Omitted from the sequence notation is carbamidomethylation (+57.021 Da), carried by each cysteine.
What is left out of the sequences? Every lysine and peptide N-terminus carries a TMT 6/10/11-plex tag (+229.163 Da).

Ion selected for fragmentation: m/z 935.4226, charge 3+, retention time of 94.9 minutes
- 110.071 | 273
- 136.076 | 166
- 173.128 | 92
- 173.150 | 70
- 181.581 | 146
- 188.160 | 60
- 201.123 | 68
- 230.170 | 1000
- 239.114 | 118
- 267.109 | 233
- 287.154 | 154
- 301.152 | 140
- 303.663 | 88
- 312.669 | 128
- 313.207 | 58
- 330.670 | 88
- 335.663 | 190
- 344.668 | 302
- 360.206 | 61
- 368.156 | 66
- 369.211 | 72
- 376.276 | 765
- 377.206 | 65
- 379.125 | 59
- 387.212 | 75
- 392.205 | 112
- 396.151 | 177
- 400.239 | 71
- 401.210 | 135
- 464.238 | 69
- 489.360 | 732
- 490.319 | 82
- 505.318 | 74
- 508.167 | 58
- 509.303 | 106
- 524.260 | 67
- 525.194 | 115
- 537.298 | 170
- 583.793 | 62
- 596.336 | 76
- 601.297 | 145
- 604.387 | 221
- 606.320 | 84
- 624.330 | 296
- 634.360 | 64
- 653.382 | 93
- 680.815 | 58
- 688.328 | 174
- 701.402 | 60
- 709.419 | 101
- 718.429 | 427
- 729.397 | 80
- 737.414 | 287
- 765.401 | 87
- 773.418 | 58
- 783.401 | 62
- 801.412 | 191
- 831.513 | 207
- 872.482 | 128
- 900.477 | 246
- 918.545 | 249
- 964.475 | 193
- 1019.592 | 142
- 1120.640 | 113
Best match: M[+15.9949]SHSLYT[+79.9663]S[+79.9663]NEETTSLNDLK
P(correct): 0.95
Not ruled out: -
Molecular formula: C106[13C]8H186N26[15N]2O47P2S | Monoisotopic mass: 2803.2430 Da | Precursor error: +1.1 ppm | Intensity explained: 72% | Cleavages seen: 14 of 18 | Source protein: Uncharacterized protein (PF3D7_0504800, C0H4C4) | Species: Plasmodium falciparum | Observed mass: 2803.246 Da | Stretches of unproven order: T7-E11
Fragment ions:
ion	m/z
immonium H	110.071
immonium Y	136.076
internal-SL-CO	173.128
internal-SL	201.123
tag ion	230.170
b3++	301.152
b4-H2O++	335.663
b4++	344.668
y1	376.276
b1	377.206
b5-H2O++	392.205
b2-CH4SO	400.239
b5++	401.210
b2	464.238
y2	489.360
b7-H3PO4++	524.260
b3-CH4SO	537.298
b3	601.297
y3	604.387
b4-CH4SO	624.330
b4	688.328
y4-NH3	701.402
y4	718.429
b5-CH4SO	737.414
a5	773.418
b5-H2O	783.401
b5	801.412
y5	831.513
b6-CH4SO	900.477
y6	918.545
b6	964.475
y7	1019.592
y8	1120.640

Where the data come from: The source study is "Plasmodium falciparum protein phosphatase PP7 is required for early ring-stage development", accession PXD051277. The sample was sourced from Plasmodium falciparum 3D7. Conditions of this sample: strain: 3D7 DiCre PP7-HA:loxP; material: schizonts (saponin-lysed parasite pellet); medium: RPMI 1640 with Albumax II in human erythrocytes; extract: SMOAC phosphopeptide enrichment, basic reversed-phase fractionation; tmt channels: vehicle (DMSO) vs rapamycin-induced PP7 disruption, 5 each; fraction: fraction 4. Proteolysis was carried out with trypsin. Acquisition details: instrument Orbitrap Eclipse, fragmentation HCD.